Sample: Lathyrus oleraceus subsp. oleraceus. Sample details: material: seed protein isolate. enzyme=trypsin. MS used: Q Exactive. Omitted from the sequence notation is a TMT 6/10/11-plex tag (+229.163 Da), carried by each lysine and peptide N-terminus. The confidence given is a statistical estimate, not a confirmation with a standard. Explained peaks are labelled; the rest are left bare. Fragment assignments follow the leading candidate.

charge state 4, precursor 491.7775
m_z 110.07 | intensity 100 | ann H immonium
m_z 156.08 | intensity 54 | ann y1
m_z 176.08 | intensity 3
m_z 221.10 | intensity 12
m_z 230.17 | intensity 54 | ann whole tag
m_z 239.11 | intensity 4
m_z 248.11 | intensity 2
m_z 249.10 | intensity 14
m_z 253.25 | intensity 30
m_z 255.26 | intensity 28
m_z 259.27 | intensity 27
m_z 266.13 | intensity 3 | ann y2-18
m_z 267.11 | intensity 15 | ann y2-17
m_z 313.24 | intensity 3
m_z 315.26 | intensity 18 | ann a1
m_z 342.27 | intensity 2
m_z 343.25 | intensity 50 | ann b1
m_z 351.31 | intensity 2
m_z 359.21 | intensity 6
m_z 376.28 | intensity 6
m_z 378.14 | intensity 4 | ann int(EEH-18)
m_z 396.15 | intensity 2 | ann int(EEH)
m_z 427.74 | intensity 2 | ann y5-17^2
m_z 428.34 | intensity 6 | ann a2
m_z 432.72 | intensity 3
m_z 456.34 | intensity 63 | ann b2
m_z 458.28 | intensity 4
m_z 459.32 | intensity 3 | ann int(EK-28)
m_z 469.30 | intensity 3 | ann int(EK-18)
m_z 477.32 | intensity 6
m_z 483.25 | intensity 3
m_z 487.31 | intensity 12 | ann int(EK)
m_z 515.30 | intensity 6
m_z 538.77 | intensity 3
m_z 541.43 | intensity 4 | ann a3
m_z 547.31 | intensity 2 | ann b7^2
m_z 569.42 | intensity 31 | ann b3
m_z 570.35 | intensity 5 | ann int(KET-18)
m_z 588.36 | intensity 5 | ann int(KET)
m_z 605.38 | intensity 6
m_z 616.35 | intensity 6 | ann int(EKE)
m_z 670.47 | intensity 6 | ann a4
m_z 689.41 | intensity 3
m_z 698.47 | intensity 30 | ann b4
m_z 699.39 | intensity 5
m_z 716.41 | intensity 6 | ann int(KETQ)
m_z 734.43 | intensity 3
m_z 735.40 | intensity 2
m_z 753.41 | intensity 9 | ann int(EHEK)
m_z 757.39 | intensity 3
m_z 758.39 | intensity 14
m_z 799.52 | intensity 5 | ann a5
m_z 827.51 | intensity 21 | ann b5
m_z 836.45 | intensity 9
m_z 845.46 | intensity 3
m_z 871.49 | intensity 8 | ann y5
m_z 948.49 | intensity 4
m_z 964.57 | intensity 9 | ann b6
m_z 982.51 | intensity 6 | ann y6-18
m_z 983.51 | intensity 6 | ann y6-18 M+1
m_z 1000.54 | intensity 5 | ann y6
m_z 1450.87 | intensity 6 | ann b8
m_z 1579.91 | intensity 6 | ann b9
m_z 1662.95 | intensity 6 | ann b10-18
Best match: ILLEEHEKETQH, very high, 99%
Elemental formula: C81[13C]8H144N20[15N]2O27 | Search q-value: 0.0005 | Source protein: Cupin type-1 domain-containing protein (KIW84_056028, A0A9D4X1R0) | Organism: Pisum sativum | Neutral mass: 1963.081 Da | Cleavage: one end was not made by the enzyme | Order not fixed by the main ion series: T10-Q11